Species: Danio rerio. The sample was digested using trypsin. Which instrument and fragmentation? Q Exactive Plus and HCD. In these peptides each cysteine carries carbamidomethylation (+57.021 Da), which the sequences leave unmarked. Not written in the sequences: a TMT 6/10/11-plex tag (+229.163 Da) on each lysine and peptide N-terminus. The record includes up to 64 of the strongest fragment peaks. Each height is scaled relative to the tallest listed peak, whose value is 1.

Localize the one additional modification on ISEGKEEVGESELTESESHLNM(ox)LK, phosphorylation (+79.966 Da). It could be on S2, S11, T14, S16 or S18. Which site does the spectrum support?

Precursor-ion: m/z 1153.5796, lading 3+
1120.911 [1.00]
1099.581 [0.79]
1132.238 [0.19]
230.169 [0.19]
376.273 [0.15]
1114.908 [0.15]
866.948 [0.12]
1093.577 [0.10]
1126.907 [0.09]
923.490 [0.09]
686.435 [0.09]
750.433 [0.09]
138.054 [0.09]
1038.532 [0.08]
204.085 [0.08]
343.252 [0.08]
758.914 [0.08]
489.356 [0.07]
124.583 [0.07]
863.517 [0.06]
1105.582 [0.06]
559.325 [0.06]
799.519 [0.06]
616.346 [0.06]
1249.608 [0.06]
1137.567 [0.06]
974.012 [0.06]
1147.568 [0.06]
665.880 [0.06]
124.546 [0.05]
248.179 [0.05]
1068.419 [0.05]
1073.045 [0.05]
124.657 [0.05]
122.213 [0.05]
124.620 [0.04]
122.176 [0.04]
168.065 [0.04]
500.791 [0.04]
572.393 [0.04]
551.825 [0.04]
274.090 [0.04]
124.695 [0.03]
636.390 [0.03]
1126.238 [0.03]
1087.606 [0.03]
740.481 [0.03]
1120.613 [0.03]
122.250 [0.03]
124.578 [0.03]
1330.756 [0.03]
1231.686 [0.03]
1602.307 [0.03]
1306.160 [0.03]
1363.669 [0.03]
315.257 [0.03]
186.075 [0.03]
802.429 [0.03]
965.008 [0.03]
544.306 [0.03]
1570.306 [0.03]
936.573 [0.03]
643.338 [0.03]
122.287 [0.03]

Result: site S16, ISEGKEEVGESELTES(ph)ESHLNM(ox)LK. What is seen for b(14)(2+) at 974.012 and b(15)(2+) at 1038.532 fits S16 and does not fit T14. Evidence: y(7)(2+) at 544.306 and y(7) at 1087.606. Fits S16. Does not fit S18. Judged by b(12)(2+) at 866.948, b(13)(2+) at 923.490 and b(15)(2+) at 1038.532, the fit is to S16 and not to S11.

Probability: 0.95
Fragment annotation:
1120.911: p-H3PO4(3+)
1132.238: p-CH4SO(3+)
230.169: tag ion
376.273: y(1)
866.948: b(12)(2+)
923.490: b(13)(2+)
686.435: y(4)-CH4SO
750.433: y(4)
1038.532: b(15)(2+)
343.252: b(1)
758.914: b(10)(2+)
489.356: y(2)
863.517: y(5)
559.325: b(3)
799.519: y(5)-CH4SO
616.346: b(4)
1249.608: b(19)-H3PO4(2+)
1137.567: b(17)-H3PO4(2+)
974.012: b(14)(2+)
1147.568: p-H2O(3+)
665.880: b(8)(2+)
1073.045: b(16)-H3PO4(2+)
500.791: y(6)(2+)
572.393: y(3)-CH4SO
551.825: b(6)(2+)
636.390: y(3)
1087.606: y(7)
1330.756: b(8)
1231.686: b(7)
1306.160: b(20)-H3PO4(2+)
315.257: a(1)
802.429: b(11)(2+)
965.008: b(14)-H2O(2+)
544.306: y(7)(2+)
936.573: y(6)-CH4SO
643.338: y(9)-H3PO4(2+)